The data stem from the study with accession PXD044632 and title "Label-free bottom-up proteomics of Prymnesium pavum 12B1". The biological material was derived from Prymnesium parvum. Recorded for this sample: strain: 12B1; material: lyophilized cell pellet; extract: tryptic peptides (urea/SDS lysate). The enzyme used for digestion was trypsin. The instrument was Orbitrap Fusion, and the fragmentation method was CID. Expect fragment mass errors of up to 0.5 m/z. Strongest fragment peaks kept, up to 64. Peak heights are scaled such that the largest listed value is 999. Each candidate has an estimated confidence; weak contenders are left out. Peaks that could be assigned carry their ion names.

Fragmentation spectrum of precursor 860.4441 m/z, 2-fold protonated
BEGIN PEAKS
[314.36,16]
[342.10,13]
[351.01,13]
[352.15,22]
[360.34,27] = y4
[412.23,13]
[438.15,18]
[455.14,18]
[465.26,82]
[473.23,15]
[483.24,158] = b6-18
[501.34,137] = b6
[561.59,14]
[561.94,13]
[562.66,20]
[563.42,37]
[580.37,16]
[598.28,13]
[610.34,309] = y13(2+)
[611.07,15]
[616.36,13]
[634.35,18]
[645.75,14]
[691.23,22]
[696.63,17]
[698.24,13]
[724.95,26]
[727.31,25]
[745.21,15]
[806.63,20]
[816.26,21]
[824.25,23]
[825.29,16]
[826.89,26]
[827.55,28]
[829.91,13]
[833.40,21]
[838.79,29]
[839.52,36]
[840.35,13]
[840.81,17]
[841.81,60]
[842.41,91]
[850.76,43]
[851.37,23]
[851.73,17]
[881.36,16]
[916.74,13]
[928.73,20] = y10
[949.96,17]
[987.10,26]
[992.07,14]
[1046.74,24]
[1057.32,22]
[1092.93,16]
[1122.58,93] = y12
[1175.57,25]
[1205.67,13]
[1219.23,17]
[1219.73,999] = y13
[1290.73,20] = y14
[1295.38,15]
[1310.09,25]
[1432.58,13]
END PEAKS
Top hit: AGSITAPPPPASPSEAAAK
Probability: 0.90
Molecular formula: C75H122N20O26
Theoretical neutral mass: 1718.8839 Da
Backbone bonds with an ion: 5 of 18
Source protein: tRNA-binding domain-containing protein (AB1Y20_011333, A0AB34IMX3)
Protein positions: 160-178
Organism: Prymnesium parvum
Measured neutral mass: 1718.874 Da
Residues whose order the peaks leave open: A1-T5, P10-E15, A16-K19